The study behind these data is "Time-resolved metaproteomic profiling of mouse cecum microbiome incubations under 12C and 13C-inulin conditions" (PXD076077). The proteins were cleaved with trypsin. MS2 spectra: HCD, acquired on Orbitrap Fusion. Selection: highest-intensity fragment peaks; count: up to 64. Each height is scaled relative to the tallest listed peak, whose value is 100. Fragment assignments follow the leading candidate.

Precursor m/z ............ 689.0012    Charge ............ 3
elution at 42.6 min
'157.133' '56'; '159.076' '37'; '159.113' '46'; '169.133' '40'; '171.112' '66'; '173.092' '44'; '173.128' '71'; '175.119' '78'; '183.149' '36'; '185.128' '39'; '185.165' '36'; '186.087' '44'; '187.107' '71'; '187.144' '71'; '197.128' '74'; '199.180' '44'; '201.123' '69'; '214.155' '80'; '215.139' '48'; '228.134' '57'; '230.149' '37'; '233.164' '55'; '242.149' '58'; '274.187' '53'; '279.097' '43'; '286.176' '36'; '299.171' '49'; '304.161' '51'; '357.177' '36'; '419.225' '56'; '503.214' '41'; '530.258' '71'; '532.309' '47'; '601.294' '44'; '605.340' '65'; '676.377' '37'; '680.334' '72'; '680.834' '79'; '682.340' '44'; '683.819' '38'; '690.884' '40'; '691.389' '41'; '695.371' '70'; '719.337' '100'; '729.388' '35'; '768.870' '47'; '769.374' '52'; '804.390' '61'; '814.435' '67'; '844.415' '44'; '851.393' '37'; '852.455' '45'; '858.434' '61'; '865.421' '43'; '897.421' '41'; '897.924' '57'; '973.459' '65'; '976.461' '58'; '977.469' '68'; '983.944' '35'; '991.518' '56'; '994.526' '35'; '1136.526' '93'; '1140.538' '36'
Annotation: 175.119 (y1 +R); 304.161 (y2 +E); 530.258 (y4 +PE); 601.294 (y5 +A); 729.388 (y6 +K); 844.415 (y7 +D); 683.819 (y11^2); 719.337 (y12^2 +A); 768.870 (y13^2 +V); 804.390 (y14^2 +A); 897.421 (y16^2 +GE); 976.461 (y18^2 +GT); 171.112 (b2 +LG); 865.421 (y16-64^2); 242.149 (internal AVA); 357.177 (internal GEAV); 769.374 (y13^2 M+1); 897.924 (y16^2 M+1)
Assignment: LGTGEAVAFDM(ox)IDKAPEER
Reliability: 0.99
Intensity explained: 29%
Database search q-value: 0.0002
Measured neutral mass: 2063.982 Da